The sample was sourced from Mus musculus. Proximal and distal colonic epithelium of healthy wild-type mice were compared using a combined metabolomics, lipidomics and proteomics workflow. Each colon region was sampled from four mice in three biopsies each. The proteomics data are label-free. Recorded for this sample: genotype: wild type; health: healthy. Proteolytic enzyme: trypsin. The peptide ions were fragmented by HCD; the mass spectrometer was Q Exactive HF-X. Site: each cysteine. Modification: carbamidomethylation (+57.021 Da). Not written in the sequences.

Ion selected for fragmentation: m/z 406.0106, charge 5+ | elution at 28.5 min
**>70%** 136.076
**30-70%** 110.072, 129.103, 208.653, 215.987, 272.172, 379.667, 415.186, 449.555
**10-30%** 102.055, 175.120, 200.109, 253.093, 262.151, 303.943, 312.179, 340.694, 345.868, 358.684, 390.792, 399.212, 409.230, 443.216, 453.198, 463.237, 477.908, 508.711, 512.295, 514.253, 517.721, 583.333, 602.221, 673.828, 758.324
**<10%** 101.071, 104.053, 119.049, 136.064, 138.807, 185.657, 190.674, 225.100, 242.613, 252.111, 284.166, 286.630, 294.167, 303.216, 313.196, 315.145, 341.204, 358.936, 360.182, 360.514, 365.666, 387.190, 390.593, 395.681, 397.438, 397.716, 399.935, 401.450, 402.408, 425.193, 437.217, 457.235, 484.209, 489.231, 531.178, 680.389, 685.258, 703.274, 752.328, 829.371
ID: SKELHPDRDPGNPALHSR (confident, 99%)
PTMs: none; Chemical formula: C85H136N30O28; Monoisotopic mass: 2025.0140 Da; Explained intensity: 27%; Backbone bonds with an ion: 9 of 17; Protein match: DnaJ homolog subfamily C member 4 (Dnajc4, Q9D844); Location: 61-78; Protein's organism: Mus musculus; Order not fixed by the main ion series: S1-H5, P6-D9, P10-G11
Fragment annotation: y1 at 175.120, y2 at 262.151, y3 at 399.212, y3(2+) at 200.109, y4 at 512.295, y5 at 583.333, y6 at 680.389, y6(2+) at 340.694, y7(2+) at 397.716, y13(3+) at 477.908, b9(3+) at 360.182, b12(2+) at 673.828, b12(3+) at 449.555, prec-H2O(5+) at 402.408, int. PGNPA at 437.217, imm(E) at 102.055, imm(H) at 110.072, b9(3+) M+1 at 360.514